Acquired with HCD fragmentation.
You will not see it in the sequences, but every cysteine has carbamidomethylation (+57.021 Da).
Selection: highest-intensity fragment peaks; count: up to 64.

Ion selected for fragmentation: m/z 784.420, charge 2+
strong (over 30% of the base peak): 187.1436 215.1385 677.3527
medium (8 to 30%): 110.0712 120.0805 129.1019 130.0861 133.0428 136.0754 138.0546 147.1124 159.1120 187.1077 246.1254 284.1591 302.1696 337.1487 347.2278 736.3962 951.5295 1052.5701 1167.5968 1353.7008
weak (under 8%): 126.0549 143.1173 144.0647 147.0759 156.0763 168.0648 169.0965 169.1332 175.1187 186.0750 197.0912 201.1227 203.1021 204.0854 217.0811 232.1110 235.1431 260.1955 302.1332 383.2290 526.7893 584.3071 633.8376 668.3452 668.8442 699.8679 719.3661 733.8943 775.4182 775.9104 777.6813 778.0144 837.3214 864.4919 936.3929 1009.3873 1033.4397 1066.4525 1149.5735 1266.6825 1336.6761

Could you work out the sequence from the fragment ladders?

Precursor m/z = 784.420, charge = 2+, neutral mass = 1566.825 Da.

y series, read from the C-terminus, beginning at water plus a proton (19.018):
y1 147.1124: +128.0946 = K
y2 260.1955: +113.0831 = L/I
y3 347.2278: +87.0323 = S
y ion 736.3962: +389.1684 = unidentified residues
y ion 864.4919: +128.0957 = K
y ion 951.5295: +87.0376 = S
y ion 1052.5701: +101.0406 = T
y ion 1167.5968: +115.0267 = D
y ion 1353.7008: +186.1040 = possibly S + V
Remaining mass between the last y ion and MH+: 214.13 = possibly L/I + T

Reading from the N-terminal end, the b series starts at a proton (1.007):
b2 215.1385: +214.1312 = possibly L/I + T
b3 302.1696: +87.0311 = S

Given the precursor mass, the b ion at 302.1696 and the y ion at 1167.5968 break bonds that are 99.07 apart: V

So far the sequence reads [214.1312 Da]SVDTSK[389.1684 Da]SLK, with masses in place of the unread parts. L = Leu or Ile.

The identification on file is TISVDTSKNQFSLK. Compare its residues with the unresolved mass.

214.1312 = TI (calculated 214.132)
389.1684 = NQF (calculated 389.170)
Calculated mass 1566.825 Da; observed 1566.825 Da.

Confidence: very high
Annotation: Imm-F at 120.08 | y(1)-H2O at 129.10 | y(1)-NH3 at 130.09 | y(1) at 147.11 | int(SV-CO) at 159.11 | int(SV-H2O) at 169.10 | int(SV) at 187.11 | a(2) at 187.14 | int(IS) at 201.12 | b(2) at 215.14 | int(DT) at 217.08 | y(2) at 260.20 | b(3)-H2O at 284.16 | int(SVD) at 302.13 | b(3) at 302.17 | y(3) at 347.23 | b(4)-H2O at 383.23 | y(9)^2 at 526.79 | y(10)^2 at 584.31 | y(11)^2 at 633.84 | y(12)-H2O^2 at 668.35 | y(12)-NH3^2 at 668.84 | y(12)^2 at 677.35 | y(6)-NH3 at 719.37 | y(13)^2 at 733.89 | y(6) at 736.40 | p-H2O^2 at 775.42 | p-NH3^2 at 775.91 | y(7) at 864.49 | y(8) at 951.53 | y(9) at 1052.57 | y(10) at 1167.60 | y(12)-NH3 at 1336.68 | y(12) at 1353.70